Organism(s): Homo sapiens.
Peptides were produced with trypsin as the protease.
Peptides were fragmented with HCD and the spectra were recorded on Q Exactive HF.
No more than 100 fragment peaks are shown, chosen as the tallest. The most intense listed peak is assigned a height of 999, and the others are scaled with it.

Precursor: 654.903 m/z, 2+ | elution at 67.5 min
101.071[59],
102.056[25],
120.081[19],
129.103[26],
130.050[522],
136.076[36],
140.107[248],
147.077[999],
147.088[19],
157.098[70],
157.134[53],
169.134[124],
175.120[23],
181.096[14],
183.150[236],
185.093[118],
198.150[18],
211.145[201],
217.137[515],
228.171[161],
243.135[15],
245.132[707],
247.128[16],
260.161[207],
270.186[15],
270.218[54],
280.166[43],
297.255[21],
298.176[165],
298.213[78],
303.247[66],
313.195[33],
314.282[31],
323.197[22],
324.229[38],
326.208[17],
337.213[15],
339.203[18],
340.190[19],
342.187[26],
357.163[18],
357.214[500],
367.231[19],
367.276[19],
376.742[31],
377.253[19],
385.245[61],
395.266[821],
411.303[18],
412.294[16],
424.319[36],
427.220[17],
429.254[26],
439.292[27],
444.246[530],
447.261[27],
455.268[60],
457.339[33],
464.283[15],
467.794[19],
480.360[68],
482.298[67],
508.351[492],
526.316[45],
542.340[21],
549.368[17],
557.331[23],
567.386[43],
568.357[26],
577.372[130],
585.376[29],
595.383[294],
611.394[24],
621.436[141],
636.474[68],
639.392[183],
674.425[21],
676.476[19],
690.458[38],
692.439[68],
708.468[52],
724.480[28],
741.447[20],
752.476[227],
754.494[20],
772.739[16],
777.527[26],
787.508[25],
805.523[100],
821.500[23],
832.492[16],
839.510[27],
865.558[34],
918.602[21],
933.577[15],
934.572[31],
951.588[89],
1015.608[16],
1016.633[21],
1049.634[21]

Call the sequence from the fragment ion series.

For precursor m/z 654.903 and charge 2+: neutral mass 1307.791 Da.

y ladder, starting at 19.018 for water plus a proton, read from the C-terminus:
y1 147.077: +128.059 = Q
y2 260.161: +113.084 = L/I
y3 357.214: +97.053 = P
y4 444.246: +87.032 = S
y5 557.331: +113.085 = L/I
y? 741.447: +184.116 = possibly A + L/I (order not shown)
y? 951.588: +210.141 = possibly L/I + P (order not shown)
End of the y ladder to MH+: 357.21 = a gap, left open

b series, N-terminal residue first, counted from a proton (1.007):
b2 245.132: +244.125 = possibly F + P, or L/I + M (order not shown)
b4 455.268: +210.136 = possibly L/I + P (order not shown)
b5 568.357: +113.089 = L/I
b? 752.476: +184.119 = possibly A + L/I (order not shown)
b? 865.558: +113.082 = L/I

Joining the ladders at b 245.132 and y 951.588: 113.09 = L/I
Joining the ladders at b 455.268 and y 951.588: 97.05 = P

The steps fix <gap 244.125>LPL<gap 184.119>LSPLQ, where a mass stands for residues that they leave open. L = Leu or Ile.

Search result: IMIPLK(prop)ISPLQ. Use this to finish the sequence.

244.125 Da is IM, whose residues add up to 244.125.
184.119 Da is K(prop), whose residues add up to 184.121.
Whole peptide: calculated 1307.789 Da, measured 1307.791.

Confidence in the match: 90%
Fragment ions: y1 at 147.077, internal-PLK(prop) at 395.266, b2 at 245.132, y4 at 444.246, y1-NH3 at 130.050, a2 at 217.137, y3 at 357.214, internal-IPLK(prop) at 508.351, internal-PLK(prop)IS at 595.383, internal-IP-CO at 183.150, b6 at 752.476, y2 at 260.161, internal-IP at 211.145, internal-ISP at 298.176, internal-SP at 185.093, y8 at 951.588, internal-LK(prop) at 298.213, internal-SP-CO at 157.098, internal-PLK(prop)ISP at 692.439, internal-K(prop)ISP at 482.298, internal-K(prop)IS at 385.245, b4 at 455.268, imm Q at 101.071, internal-LK(prop)-CO at 270.218, internal-ISP-H2O at 280.166, internal-IPL at 324.229, b7 at 865.558, b6²⁺ at 376.742, a6 at 724.480, b5 at 568.357, internal-MIP at 342.187, y5 at 557.331, y6 at 741.447, b8-H2O²⁺ at 467.794, y3-NH3 at 340.190, y3-H2O at 339.203, y4-NH3 at 427.220, y2-NH3 at 243.135, y8-H2O at 933.577